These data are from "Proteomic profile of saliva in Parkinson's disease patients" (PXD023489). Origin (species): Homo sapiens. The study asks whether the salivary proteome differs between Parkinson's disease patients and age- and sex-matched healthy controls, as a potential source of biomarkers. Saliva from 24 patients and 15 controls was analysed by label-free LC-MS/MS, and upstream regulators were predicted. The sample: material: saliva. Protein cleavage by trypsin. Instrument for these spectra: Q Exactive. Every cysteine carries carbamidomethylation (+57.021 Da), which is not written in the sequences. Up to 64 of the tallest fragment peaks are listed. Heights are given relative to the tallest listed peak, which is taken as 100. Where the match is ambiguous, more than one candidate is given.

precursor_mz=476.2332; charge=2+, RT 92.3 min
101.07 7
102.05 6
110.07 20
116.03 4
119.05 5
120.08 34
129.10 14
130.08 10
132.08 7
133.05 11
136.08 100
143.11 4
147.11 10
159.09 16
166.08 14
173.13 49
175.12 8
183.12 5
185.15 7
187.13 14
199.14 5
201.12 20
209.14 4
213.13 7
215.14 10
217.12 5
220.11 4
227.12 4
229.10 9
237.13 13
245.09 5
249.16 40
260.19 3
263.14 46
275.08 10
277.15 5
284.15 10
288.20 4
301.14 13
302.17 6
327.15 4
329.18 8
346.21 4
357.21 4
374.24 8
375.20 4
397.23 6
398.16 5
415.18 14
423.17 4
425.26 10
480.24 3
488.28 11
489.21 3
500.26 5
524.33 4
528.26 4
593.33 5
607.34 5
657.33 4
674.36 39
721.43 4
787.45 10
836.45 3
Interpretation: TVTINCPF, less likely, 30%
Precursor neutral mass: 950.452 Da
Interpreted peaks:
263.14: y2
423.17: y3
201.12: b2
302.17: b3
173.13: a2
329.18: internal-TIN
489.21: internal-TINC
120.08: immonium F